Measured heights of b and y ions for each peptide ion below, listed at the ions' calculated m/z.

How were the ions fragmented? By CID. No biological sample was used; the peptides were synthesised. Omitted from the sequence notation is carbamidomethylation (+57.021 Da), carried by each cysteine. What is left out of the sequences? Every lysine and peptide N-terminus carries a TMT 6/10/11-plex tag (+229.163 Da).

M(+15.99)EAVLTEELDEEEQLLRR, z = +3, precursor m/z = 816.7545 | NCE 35
536.79 100 y8++
650.85 25 y10++
789.44 75 b5
1137.57 25 b17++

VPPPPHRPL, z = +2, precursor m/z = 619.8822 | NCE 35
229.15 2 y2
261.66 2 y4++
310.19 2 y5++
329.24 47 b1
358.71 9 y6++
385.26 1 y3
407.24 6 y7++
426.29 1 b2
427.76 1 b6++
455.77 27 y8++
505.81 17 b7++
522.31 2 y4
554.33 1 b8++
716.42 6 y6
717.45 2 b5
813.47 4 y7
910.53 100 y8

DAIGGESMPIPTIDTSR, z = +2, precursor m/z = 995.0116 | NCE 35
345.20 35 b1
363.20 30 y3
416.23 35 b2
478.23 9 y4
500.28 1 y9++
529.32 35 b3
586.34 16 b4
591.31 5 y5
643.36 14 b5
692.36 4 y6
702.35 1 y13++
772.40 61 b6
789.41 100 y7
822.92 2 y16++
859.44 64 b7
902.49 7 y8
999.55 24 y9
1087.53 18 b9
1130.59 18 y10
1200.61 80 b10
1217.62 49 y11
1346.66 7 y12
1398.71 4 b12
1403.68 17 y13
1460.70 61 y14
1511.80 4 b13
1573.79 15 y15
1626.82 26 b14
1644.83 22 y16
1814.90 5 b16

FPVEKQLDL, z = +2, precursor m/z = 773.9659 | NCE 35
377.24 17 b1
530.33 3 b5++
573.36 2 b3
585.85 4 y8++
594.36 12 b6++
650.91 13 b7++
702.40 6 b4
708.42 100 b8++
845.53 6 y5
974.57 3 y6
1073.64 1 y7
1170.69 31 y8

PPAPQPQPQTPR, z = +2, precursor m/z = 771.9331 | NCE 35
272.17 5 y2
327.22 8 b1
373.22 2 y3
424.28 3 b2
495.31 46 b3
501.28 1 y4
524.78 1 y9++
560.30 1 y10++
592.37 2 b4
598.33 29 y5
608.83 4 y11++
720.42 56 b5
726.39 3 y6
817.48 2 b6
823.44 46 y7
945.54 65 b7
951.50 3 y8
1042.59 1 b8
1048.55 100 y9
1119.59 12 y10
1170.65 11 b9
1216.64 71 y11
1271.69 14 b10
1368.75 8 b11

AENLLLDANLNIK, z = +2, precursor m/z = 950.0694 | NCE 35
301.21 5 b1
376.28 28 y1
430.25 14 b2
489.36 14 y2
544.29 30 b3
603.40 20 y3
657.38 46 b4
678.43 4 y10++
716.49 14 y4
770.46 57 b5
799.97 5 y12++
830.53 18 y5
883.55 38 b6
901.57 100 y6
998.57 97 b7
1016.59 44 y7
1069.61 14 b8
1129.68 43 y8
1183.65 14 b9
1242.76 26 y9
1296.74 12 b10
1355.85 7 y10
1410.78 12 b11
1469.89 9 y11
1523.86 14 b12
1598.93 5 y12

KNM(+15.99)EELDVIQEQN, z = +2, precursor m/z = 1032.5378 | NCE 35
518.22 8 y4
587.43 12 b1
610.34 8 b6++
631.30 8 y5
667.85 76 b7++
701.47 4 b2
717.39 84 b8++
730.37 8 y6
773.93 80 b9++
837.96 100 b10++
848.51 8 b3
902.48 92 b11++
958.48 8 y8
966.51 100 b12++
977.55 16 b4
1106.59 16 b5
1219.68 20 b6
1334.70 56 b7
1433.77 40 b8
1546.86 60 b9
1674.91 8 b10
1803.96 8 b11

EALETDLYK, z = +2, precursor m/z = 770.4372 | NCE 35
359.21 24 b1
376.28 24 y1
430.25 25 b2
539.34 25 y2
543.33 25 b3
652.42 100 y3
672.38 38 b4
773.42 2 b5
868.50 35 y5
888.45 90 b6
997.54 24 y6
1001.54 19 b7
1110.62 18 y7
1164.60 14 b8
1181.66 23 y8

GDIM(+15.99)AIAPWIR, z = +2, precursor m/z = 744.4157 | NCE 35
402.22 100 b2
487.27 33 y8++
571.34 33 y4
642.37 33 y5
917.50 67 b7
1086.61 33 y9